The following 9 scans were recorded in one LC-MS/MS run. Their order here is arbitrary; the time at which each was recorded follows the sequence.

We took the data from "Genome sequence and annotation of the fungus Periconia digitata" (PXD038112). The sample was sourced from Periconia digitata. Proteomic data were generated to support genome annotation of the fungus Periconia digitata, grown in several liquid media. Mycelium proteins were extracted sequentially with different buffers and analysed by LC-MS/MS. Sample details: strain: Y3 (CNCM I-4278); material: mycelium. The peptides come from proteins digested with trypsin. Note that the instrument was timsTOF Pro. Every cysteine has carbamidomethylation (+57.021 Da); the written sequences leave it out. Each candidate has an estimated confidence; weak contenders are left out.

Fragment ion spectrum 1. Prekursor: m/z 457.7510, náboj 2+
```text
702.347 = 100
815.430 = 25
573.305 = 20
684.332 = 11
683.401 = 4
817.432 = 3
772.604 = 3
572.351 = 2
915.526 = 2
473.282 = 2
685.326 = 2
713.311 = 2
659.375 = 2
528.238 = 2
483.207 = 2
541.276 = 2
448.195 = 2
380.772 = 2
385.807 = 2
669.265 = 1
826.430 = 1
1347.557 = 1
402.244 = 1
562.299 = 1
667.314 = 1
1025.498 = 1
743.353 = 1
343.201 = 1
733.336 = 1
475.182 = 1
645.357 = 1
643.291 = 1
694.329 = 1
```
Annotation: 702.35 y(6), 815.43 y(7), 573.31 y(5), 684.33 y(6)-H2O, 685.33 y(6)-NH3, 402.24 y(3)
Peptide matches:
  VIENGQVR | 98%
tR = 5.1 min

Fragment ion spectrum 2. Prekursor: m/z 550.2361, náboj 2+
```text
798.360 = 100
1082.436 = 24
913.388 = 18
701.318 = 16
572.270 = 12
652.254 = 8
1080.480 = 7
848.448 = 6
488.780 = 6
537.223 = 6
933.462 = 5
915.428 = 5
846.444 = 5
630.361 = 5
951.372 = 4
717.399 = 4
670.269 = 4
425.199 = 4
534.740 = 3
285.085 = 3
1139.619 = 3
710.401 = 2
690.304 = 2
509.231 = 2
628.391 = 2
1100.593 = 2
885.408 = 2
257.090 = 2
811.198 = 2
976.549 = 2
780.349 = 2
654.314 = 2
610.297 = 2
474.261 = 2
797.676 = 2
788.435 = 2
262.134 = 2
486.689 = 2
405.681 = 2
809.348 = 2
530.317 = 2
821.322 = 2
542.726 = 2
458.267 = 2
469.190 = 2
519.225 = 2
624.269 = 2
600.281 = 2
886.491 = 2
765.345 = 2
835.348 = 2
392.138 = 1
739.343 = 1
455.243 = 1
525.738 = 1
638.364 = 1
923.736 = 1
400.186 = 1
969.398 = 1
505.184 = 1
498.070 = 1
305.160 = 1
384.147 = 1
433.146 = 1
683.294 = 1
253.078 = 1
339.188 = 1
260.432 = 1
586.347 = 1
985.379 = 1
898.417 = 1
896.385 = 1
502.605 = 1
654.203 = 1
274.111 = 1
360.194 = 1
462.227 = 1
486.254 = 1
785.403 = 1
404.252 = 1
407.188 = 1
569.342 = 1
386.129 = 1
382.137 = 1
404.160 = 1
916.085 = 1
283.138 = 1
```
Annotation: 798.36 y(6), 913.39 y(7), 701.32 y(5), 572.27 y(4), 652.25 int PEFYD, 425.20 y(3), 780.35 y(6)-H2O, 262.13 y(2), 683.29 y(5)-H2O, 407.19 y(3)-H2O
Peptide matches:
  WDPEFYDK | 99%
tR = 26.5 min

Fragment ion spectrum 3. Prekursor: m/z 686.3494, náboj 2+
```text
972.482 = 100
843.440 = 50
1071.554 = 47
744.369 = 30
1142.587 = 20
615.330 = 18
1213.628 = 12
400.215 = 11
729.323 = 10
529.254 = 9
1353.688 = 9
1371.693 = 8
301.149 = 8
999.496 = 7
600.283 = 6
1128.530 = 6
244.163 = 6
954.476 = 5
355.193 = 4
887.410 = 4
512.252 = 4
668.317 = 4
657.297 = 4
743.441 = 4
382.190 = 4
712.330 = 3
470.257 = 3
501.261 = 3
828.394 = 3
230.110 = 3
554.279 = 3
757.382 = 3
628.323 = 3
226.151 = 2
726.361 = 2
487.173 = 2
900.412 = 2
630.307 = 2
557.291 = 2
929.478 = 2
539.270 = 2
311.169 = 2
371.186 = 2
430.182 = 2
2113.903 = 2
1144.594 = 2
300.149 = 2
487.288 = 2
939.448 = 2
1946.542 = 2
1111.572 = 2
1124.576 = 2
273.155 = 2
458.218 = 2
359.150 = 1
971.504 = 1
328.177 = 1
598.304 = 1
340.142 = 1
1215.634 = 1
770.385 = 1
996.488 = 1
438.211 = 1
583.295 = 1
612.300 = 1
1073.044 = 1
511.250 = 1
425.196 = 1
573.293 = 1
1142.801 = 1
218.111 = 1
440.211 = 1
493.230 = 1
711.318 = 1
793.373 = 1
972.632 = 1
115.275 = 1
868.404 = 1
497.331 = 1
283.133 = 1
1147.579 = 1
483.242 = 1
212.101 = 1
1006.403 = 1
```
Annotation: 972.48 y(8), 843.44 y(7), 1071.55 y(9), 744.37 y(6), 1142.59 y(10), 615.33 y(5), 1213.63 y(11), 400.22 b(5), 529.25 b(6), 1371.69 p, 301.15 b(4), 999.50 b(10), 1128.53 b(11), 244.16 y(2), 954.48 y(8)-H2O, 355.19 y(3)-H2O, 501.26 a(6), 230.11 b(3), 757.38 b(8), 628.32 b(7), 226.15 y(2)-H2O, 726.36 y(6)-H2O, 1124.58 y(10)-H2O, 273.16 a(4), 971.50 a(10), 598.30 y(5)-NH3, 511.25 b(6)-H2O, 868.40 b(9)-H2O, 283.13 b(4)-H2O, 212.10 b(3)-H2O
Peptide matches:
  ASAAVEVEELEPK | 99%
tR = 26.3 min

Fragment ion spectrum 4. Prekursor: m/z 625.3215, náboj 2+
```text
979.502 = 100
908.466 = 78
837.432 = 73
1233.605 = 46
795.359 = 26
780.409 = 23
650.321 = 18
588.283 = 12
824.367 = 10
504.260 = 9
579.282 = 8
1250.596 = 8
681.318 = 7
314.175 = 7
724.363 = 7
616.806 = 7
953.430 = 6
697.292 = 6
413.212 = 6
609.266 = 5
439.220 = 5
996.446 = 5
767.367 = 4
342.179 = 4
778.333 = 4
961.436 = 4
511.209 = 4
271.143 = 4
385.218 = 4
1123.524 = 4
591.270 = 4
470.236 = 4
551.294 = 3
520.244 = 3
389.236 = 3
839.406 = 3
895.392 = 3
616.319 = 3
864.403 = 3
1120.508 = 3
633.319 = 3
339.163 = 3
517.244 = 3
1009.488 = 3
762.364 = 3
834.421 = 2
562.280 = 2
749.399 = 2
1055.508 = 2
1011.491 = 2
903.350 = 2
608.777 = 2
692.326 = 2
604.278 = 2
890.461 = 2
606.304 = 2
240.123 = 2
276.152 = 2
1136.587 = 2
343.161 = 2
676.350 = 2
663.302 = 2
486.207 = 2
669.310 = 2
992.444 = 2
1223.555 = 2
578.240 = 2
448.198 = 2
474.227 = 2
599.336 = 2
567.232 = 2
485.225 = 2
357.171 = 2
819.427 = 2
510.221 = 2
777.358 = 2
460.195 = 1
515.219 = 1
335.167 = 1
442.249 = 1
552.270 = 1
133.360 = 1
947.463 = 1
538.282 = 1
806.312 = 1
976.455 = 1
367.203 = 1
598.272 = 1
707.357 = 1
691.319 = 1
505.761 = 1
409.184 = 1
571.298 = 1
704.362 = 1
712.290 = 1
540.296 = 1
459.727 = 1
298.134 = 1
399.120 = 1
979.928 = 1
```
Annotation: 979.50 y(9), 908.47 y(8), 837.43 y(7), 780.41 y(6), 504.26 y(4), 616.81 p-NH3²⁺, 413.21 b(6), 342.18 b(5), 271.14 b(4), 385.22 a(6), 470.24 b(7), 389.24 y(3), 616.32 p-H2O²⁺, 890.46 y(8)-H2O, 276.15 y(2), 599.34 y(5)-H2O, 819.43 y(7)-H2O
Peptide matches:
  GGGVAAGYLDLEK | 99%
Likely interfering peptide: HEAAAVAVDTLNETEFR, charge 3, m/z 624.97; its peaks: 552.27 y(4), 579.28 b(6), 650.32 b(7), 681.32 y(5), 795.36 y(6), 1009.49 y(8)
tR = 27.3 min

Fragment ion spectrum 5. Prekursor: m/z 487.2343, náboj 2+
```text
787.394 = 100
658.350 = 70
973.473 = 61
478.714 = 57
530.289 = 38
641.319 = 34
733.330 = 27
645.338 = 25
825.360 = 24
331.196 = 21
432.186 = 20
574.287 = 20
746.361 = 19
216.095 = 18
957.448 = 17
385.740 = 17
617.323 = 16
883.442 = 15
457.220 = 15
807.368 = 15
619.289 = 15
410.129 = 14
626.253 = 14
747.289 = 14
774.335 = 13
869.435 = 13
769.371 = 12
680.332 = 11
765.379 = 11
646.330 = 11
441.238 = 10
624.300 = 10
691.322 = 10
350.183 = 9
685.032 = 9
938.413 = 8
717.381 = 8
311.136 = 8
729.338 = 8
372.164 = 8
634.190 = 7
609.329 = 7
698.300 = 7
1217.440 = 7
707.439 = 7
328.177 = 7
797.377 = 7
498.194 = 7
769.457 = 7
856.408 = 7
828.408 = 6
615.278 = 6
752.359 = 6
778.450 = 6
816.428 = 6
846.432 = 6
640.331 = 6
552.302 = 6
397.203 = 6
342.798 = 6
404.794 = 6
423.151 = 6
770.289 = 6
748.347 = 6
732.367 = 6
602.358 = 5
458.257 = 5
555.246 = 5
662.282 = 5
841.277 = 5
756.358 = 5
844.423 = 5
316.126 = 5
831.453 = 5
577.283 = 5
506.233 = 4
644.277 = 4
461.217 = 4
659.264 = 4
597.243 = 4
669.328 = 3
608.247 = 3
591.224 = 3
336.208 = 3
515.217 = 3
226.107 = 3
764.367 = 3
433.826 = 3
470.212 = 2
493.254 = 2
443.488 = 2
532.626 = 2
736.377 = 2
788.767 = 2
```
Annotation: 787.39 y(7), 658.35 y(6), 973.47 p, 530.29 y(5), 641.32 y(6)-NH3, 331.20 y(3), 626.25 b(5)-NH3, 769.37 y(7)-H2O, 441.24 y(4)-H2O, 498.19 b(4)-NH3, 640.33 y(6)-H2O, 316.13 b(2), 515.22 b(4)
Peptide matches:
  WEQAQPSK | 98%
tR = 5.4 min

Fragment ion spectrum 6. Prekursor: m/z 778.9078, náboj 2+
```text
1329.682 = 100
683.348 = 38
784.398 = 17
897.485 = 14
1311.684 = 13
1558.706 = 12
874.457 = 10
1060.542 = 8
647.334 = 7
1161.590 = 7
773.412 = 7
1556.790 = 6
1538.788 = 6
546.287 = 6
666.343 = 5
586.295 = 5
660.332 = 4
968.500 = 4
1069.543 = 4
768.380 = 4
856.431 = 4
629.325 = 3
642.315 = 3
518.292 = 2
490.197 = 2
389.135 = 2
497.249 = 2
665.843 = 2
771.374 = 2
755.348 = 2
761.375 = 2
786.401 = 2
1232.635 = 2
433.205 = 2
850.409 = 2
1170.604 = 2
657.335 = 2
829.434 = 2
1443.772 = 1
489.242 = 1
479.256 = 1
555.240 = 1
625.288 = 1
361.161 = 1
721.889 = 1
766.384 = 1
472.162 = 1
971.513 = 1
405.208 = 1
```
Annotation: 1329.68 y(12), 683.35 y(6), 784.40 y(7), 897.49 y(8), 1311.68 y(12)-H2O, 874.46 b(8), 1060.54 y(9), 647.33 int PATYLT, 1161.59 y(10), 773.41 b(7), 546.29 int PATYL, 586.30 y(5), 660.33 b(6), 642.32 b(6)-H2O, 1232.64 y(11), 433.21 int PATY, 489.24 y(4), 479.26 b(5)-H2O, 721.89 y(13)²⁺, 766.38 y(7)-H2O, 971.51 b(9)
Peptide matches:
  NLPATYLTPPPNMK | 99%
tR = 29.5 min

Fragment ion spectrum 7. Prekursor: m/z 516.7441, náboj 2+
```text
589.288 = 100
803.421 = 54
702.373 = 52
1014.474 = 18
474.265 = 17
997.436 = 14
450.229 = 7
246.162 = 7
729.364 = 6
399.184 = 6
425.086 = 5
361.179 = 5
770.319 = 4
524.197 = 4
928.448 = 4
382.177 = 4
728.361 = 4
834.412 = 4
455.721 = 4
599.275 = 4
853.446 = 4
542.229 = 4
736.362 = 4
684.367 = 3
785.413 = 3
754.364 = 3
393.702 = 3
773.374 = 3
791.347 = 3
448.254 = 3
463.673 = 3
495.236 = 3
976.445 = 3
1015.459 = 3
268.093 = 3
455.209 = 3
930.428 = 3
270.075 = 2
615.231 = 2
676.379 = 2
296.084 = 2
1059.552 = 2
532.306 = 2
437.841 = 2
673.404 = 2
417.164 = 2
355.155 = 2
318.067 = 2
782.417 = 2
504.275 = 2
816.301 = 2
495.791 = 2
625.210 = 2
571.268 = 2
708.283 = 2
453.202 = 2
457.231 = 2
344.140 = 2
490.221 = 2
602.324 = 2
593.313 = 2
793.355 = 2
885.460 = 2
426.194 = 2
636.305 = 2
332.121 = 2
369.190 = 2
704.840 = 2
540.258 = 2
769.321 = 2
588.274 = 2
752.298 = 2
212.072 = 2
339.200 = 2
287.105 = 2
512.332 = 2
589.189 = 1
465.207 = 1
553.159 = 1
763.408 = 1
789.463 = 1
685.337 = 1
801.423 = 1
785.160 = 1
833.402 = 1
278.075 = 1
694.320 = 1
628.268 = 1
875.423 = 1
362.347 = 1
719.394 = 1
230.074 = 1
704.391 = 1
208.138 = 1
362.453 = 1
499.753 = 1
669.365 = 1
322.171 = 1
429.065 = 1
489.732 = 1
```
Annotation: 589.29 y(5), 803.42 y(7), 702.37 y(6), 474.27 y(4), 450.23 y(8)-H2O²⁺, 361.18 y(3), 770.32 b(7)-NH3, 684.37 y(6)-H2O, 785.41 y(7)-H2O, 393.70 y(7)-NH3²⁺, 571.27 y(5)-H2O, 457.23 y(4)-NH3, 344.14 int DLD, 426.19 b(4)-H2O, 769.32 b(7)-H2O, 685.34 y(6)-NH3, 230.07 b(2)
Peptide matches:
  DNTLDLDAR | 99%
tR = 20.2 min

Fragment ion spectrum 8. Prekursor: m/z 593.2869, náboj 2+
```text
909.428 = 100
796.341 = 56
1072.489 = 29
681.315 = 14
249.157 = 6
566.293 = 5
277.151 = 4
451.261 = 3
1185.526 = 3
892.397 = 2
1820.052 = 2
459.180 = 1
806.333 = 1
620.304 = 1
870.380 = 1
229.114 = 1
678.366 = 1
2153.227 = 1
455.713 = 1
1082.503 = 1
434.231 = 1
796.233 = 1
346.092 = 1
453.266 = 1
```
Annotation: 909.43 y(7), 796.34 y(6), 1072.49 y(8), 681.32 y(5), 249.16 a(2), 566.29 y(4), 277.15 b(2), 451.26 y(3), 892.40 y(7)-NH3, 620.30 b(5), 434.23 y(3)-NH3
Peptide matches:
  IYIDDDLYR | 99%
tR = 28.7 min

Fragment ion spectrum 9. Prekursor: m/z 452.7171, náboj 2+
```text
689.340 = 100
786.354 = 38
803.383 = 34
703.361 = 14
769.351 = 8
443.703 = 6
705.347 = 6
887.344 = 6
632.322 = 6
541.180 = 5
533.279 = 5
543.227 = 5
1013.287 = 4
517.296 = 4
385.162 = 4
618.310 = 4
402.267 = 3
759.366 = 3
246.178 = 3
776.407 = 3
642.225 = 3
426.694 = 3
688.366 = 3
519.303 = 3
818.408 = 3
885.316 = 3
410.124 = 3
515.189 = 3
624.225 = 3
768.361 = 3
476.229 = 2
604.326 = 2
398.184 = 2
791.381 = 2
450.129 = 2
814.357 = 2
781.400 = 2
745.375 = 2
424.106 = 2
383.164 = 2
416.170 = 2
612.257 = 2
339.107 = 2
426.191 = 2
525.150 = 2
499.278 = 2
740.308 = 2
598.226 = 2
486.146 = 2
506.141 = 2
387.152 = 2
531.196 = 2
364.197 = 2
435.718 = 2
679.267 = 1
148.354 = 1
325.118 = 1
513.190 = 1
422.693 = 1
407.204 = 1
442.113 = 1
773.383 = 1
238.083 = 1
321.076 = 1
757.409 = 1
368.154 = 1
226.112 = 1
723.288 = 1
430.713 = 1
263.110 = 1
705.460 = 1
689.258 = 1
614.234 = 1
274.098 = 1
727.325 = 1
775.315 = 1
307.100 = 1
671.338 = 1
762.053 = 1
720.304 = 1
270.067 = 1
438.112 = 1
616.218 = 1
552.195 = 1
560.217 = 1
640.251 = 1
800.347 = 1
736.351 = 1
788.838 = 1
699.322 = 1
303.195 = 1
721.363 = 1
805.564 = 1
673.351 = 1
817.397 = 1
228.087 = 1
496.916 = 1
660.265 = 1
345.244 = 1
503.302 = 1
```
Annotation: 689.34 y(7), 786.35 y(8)-NH3, 803.38 y(8), 632.32 y(6), 517.30 y(5), 402.27 y(4), 246.18 y(2), 642.23 b(7)-NH3, 499.28 y(5)-H2O, 740.31 b(8)-H2O, 486.15 b(5)-NH3, 671.34 y(7)-H2O, 345.24 y(3)
Peptide matches:
  TNGDDGVVK | 99%
tR = 0.4 min